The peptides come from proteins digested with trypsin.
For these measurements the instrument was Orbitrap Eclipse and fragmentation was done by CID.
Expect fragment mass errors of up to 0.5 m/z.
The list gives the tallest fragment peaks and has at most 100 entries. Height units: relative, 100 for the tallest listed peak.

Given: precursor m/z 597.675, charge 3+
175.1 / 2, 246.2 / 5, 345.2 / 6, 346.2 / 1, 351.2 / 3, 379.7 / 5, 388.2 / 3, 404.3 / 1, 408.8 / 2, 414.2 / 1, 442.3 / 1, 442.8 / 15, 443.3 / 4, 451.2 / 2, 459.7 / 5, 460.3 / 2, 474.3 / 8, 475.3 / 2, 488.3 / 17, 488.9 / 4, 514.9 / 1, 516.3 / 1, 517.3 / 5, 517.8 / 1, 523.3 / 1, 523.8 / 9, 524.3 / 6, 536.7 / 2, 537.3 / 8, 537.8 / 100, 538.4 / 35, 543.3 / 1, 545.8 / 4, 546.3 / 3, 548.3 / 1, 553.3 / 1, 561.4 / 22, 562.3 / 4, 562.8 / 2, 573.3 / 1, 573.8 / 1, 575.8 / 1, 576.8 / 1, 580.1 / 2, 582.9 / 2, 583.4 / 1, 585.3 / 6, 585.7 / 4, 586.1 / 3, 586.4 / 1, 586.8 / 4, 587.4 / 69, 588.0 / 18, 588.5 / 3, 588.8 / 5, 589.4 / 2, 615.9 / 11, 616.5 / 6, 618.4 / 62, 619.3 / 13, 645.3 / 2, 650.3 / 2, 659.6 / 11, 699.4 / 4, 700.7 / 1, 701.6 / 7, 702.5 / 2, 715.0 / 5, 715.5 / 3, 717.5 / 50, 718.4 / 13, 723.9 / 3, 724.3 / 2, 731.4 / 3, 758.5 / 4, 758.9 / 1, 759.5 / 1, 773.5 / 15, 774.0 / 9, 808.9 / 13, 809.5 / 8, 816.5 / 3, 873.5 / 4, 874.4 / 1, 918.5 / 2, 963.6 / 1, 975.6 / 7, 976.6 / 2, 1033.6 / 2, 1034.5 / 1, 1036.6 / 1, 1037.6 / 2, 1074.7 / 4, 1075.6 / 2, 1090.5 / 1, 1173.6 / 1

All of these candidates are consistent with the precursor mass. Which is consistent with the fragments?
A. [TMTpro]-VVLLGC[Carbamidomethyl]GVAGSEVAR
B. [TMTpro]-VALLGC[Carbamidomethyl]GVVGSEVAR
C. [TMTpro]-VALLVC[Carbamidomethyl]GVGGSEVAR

B

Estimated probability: 0.99
Ion assignments: 246.2 (y2) | 345.2 (y3) | 474.3 (y4) | 561.4 (y5) | 618.4 (y6) | 717.5 (y7) | 816.5 (y8) | 873.5 (y9) | 517.3 (y10++) | 545.8 (y11++) | 701.6 (b4) | 758.5 (b5) | 918.5 (b6) | 975.6 (b7) | 488.3 (b7++) | 1074.7 (b8) | 537.8 (b8++) | 587.4 (b9++) | 615.9 (b10++) | 659.6 (b11++) | 773.5 (b13++) | 808.9 (b14++) | 699.4 (y7-H2O) | 715.0 (b12-H2O++) | 562.3 (y5 isotope) | 619.3 (y6 isotope) | 702.5 (b4 isotope) | 718.4 (y7 isotope) | 874.4 (y9 isotope) | 976.6 (b7 isotope) | 1075.6 (b8 isotope)